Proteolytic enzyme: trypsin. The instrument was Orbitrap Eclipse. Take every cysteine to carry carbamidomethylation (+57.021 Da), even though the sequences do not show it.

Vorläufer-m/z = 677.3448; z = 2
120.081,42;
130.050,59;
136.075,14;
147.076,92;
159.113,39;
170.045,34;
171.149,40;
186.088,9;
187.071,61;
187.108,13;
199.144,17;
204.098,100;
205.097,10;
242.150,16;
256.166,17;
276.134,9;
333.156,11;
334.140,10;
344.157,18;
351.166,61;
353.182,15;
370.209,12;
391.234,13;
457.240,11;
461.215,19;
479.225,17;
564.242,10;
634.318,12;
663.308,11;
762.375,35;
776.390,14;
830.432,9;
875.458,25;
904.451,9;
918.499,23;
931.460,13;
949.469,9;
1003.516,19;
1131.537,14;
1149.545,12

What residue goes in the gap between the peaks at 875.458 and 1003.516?
The residue mass of glutamine (Q) is 128.059, which matches the gap of 128.058.

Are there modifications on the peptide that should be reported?
Negative.

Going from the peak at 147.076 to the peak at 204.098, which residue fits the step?
Observed 57.022, residue mass 57.021, matched to glycine (G).

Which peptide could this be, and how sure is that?
- VVGYSQQLQFGQ, probability 0.99

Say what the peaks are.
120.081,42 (imm. F);
130.050,59 (y1-NH3);
136.075,14 (imm. Y);
147.076,92 (y1);
159.113,39 (unassigned);
170.045,34 (unassigned);
171.149,40 (a2);
186.088,9 (y2-H2O);
187.071,61 (y2-NH3);
187.108,13 (unassigned);
199.144,17 (b2);
204.098,100 (y2);
205.097,10 (internal-FG);
242.150,16 (internal-QL);
256.166,17 (b3);
276.134,9 (internal-QF);
333.156,11 (y3-H2O);
334.140,10 (y3-NH3);
344.157,18 (internal-SQQ);
351.166,61 (y3);
353.182,15 (unassigned);
370.209,12 (internal-QQL);
391.234,13 (unassigned);
457.240,11 (internal-SQQL);
461.215,19 (y4-H2O);
479.225,17 (y4);
564.242,10 (unassigned);
634.318,12 (b6);
663.308,11 (unassigned);
762.375,35 (b7);
776.390,14 (unassigned);
830.432,9 (unassigned);
875.458,25 (b8);
904.451,9 (unassigned);
918.499,23 (unassigned);
931.460,13 (unassigned);
949.469,9 (unassigned);
1003.516,19 (b9);
1131.537,14 (unassigned);
1149.545,12 (unassigned)